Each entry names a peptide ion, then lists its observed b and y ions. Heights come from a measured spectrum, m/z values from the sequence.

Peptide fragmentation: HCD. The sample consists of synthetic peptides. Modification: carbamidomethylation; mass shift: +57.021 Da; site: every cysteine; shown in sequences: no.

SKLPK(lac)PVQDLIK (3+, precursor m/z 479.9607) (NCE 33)
147.1128  487 "y1";
216.1343  449 "b2";
260.1969  152 "y2";
313.6972  68 "b5^2";
329.2183  742 "b3";
362.2236  57 "b6^2";
373.2809  110 "y3";
406.7475  155 "y7^2";
426.2711  82 "b4";
488.3079  144 "y4";
555.3319  58 "y9^2";
616.3665  406 "y5";
626.3872  195 "b5";
715.4349  243 "y6";
812.4876  999 "y7"

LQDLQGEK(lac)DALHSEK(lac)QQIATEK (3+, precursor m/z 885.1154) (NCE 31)
147.1128  152 "y1";
242.1499  771 "b2";
276.1554  78 "y2";
281.1658  7 "y5^2";
357.1768  999 "b3";
377.2031  403 "y3";
448.2402  363 "y4";
470.2609  117 "b4";
561.3243  93 "y5";
598.3195  128 "b5";
685.8492  78 "y11^2";
689.3828  155 "y6";
777.9097  135 "y13^2";
817.4414  71 "y7";
835.4232  136 "y14^2";
918.9523  19 "b15^2";
935.4813  179 "y15^2";
982.9816  124 "b16^2";
1000.0026  102 "y16^2";
1017.5575  138 "y8";
1028.5133  681 "y17^2";
1092.5426  265 "y18^2";
1146.6001  75 "y9";
1149.0846  68 "y19^2";
1206.5980  155 "y20^2";
1233.6321  139 "y10";
1370.6910  113 "y11";
1420.7067  109 "b12";
1483.7751  25 "y12";
1554.8123  13 "y13"

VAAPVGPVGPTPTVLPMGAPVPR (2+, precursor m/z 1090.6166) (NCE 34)
171.1128  160 "b2";
175.1190  66 "y1";
242.1499  135 "b3";
272.1717  184 "y2";
339.2027  87 "b4";
438.2711  46 "b5";
468.2929  188 "y4";
495.2926  151 "b6";
539.3300  44 "y5";
592.3453  40 "b7";
596.3515  70 "y6";
617.8525  86 "y12^2";
691.4138  62 "b8";
745.4134  61 "y15^2";
748.4352  57 "b9";
824.4447  748 "y8";
843.4740  132 "y17^2";
871.9847  190 "y18^2";
921.5189  34 "y19^2";
937.5288  306 "y9";
970.0453  172 "y20^2";
1005.5639  67 "y21^2";
1036.5972  124 "y10";
1137.6449  46 "y11";
1234.6976  853 "y12";
1335.7454  97 "y13";
1432.7981  824 "y14";
1489.8196  999 "y15";
1588.8879  132 "y16";
1685.9407  320 "y17";
1742.9622  222 "y18";
1842.0306  58 "y19"

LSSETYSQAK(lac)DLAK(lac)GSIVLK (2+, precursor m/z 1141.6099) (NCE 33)
147.1128  556 "y1";
201.1234  327 "b2";
260.1969  517 "y2";
359.2653  370 "y3";
417.1980  180 "b4";
472.3493  182 "y4";
616.4028  999 "y6";
816.5189  584 "y7";
887.5560  551 "y8";
1000.6401  443 "y9";
1115.6670  874 "y10";
1315.7832  808 "y11";
1386.8203  755 "y12";
1514.8788  198 "y13";
1601.9109  515 "y14";
1764.9742  310 "y15"

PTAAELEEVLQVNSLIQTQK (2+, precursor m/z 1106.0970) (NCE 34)
147.1128  139 "y1";
199.1077  342 "b2";
270.1448  559 "b3";
275.1714  108 "y2";
341.1819  497 "b4";
376.2191  521 "y3";
470.2245  999 "b5";
504.2776  627 "y4";
583.3086  494 "b6";
617.3617  468 "y5";
712.3512  362 "b7";
730.4457  170 "y6";
817.4778  254 "y7";
841.3938  654 "b8";
931.5208  495 "y8";
940.4622  473 "b9";
1030.5891  360 "y9";
1053.5463  174 "b10";
1158.6477  452 "y10";
1181.6049  116 "b11";
1271.7318  642 "y11";
1370.8002  205 "y12";
1499.8428  172 "y13";
1628.8854  200 "y14";
1741.9695  105 "y15";
1871.0121  57 "y16"

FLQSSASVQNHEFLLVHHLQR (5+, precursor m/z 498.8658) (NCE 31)
175.1190  642 "y1";
261.1598  124 "b2";
277.1639  382 "y4^2";
303.1775  114 "y2";
345.6934  999 "y5^2";
389.2183  285 "b3";
416.2616  317 "y3";
451.7696  59 "y7^2";
476.2504  125 "b4";
476.9335  153 "y11^3";
514.9478  157 "y12^3";
553.3205  262 "y4";
557.6340  187 "y13^3";
563.2824  24 "b5";
581.8458  272 "y9^2";
590.6568  191 "y14^3";
619.6675  662 "y15^3";
643.3465  127 "y16^3";
646.3671  289 "y10^2";
672.3572  200 "y17^3";
690.3794  210 "y5";
701.3679  89 "y18^3";
714.8966  249 "y11^2";
721.3515  114 "b7";
771.9180  220 "y12^2";
789.4478  86 "y6";
885.4815  112 "y14^2";
902.5319  111 "y7";
1015.6160  16 "y8";
1291.7269  9 "y10"

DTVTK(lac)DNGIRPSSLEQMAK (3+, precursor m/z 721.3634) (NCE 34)
147.1128  366 "y1";
217.0819  485 "b2";
218.1499  240 "y2";
316.1503  113 "b3";
349.1904  165 "y3";
417.1980  103 "b4";
477.2490  93 "y4";
573.8004  81 "y10^2";
658.8532  79 "y12^2";
715.8746  350 "y13^2";
773.3881  371 "y14^2";
843.4207  52 "b15^2";
873.4462  410 "y15^2";
923.9700  999 "y16^2";
973.5042  208 "y17^2";
990.4924  135 "y9";
1269.6433  57 "b11"

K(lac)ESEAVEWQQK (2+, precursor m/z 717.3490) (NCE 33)
147.1128  261 "y1";
275.1714  274 "y2";
330.1660  701 "b2";
403.2299  203 "y3";
417.1980  381 "b3";
516.2377  155 "b8^2";
546.2406  70 "b4";
580.2669  25 "b9^2";
589.3093  584 "y4";
617.2777  91 "b5";
716.3461  49 "b6";
718.3519  896 "y5";
817.4203  380 "y6";
845.3887  53 "b7";
888.4574  471 "y7";
1017.5000  238 "y8";
1104.5320  999 "y9";
1233.5746  206 "y10"